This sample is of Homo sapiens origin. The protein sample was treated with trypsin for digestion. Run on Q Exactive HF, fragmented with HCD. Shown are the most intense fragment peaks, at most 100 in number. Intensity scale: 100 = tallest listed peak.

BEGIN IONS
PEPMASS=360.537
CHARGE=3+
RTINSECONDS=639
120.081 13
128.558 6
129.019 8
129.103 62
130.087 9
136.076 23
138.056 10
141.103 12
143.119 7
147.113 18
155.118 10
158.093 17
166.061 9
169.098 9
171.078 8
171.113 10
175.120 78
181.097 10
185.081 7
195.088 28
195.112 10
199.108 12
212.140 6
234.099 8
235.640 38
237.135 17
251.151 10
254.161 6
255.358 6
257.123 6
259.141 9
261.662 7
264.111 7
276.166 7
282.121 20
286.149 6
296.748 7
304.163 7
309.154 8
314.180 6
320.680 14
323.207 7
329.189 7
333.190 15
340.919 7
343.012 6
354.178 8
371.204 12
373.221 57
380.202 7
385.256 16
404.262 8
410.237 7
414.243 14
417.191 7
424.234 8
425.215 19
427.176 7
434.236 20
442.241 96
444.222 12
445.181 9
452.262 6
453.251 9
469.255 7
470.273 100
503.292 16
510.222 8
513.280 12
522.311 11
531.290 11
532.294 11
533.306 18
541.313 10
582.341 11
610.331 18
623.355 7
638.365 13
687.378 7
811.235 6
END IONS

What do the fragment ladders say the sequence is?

The precursor ion at m/z 360.537 carries charge 3+, so its neutral mass is 1078.589 Da.

y ions, from the C-terminus, starting at water plus a proton (19.018):
y1 175.120: +156.102 = R
y2 276.166: +101.046 = T
y3 373.221: +97.055 = P
y4 470.273: +97.052 = P
y5 541.313: +71.040 = A
y6 638.365: +97.052 = P
Mass difference, last y ion to MH+: 441.23 = a gap of unknown composition

b ladder, starting at 1.007 for a proton, read from the N-terminus:
b? 371.204: +370.197 = a gap of unknown composition
b? 442.241: +71.037 = A
b? 610.331: +168.090 = maybe A + P; order not shown

Partial sequence: <gap 370.197>APAPPTR.

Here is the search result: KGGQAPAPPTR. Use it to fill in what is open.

370.197 Da is KGGQ, whose residues add up to 370.196.
The whole peptide comes to 1078.588 Da, against 1078.589 measured.

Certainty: 99%
Annotation: 470.273 y4, 442.241 b5, 175.120 y1, 373.221 y3, 235.640 y4²⁺, 425.215 b5-NH3, 610.331 b7, 158.093 y1-NH3, 638.365 y6, 199.108 internal PT, 371.204 b4, 582.341 a7, 541.313 y5, 171.113 internal PT-CO, 195.112 internal PP, 181.097 internal PT-H2O, 169.098 b2-NH3, 453.251 b10²⁺, 259.141 y2-NH3, 354.178 b4-NH3, 424.234 b5-H2O, 276.166 y2, 452.262 y4-H2O, 257.123 internal GQA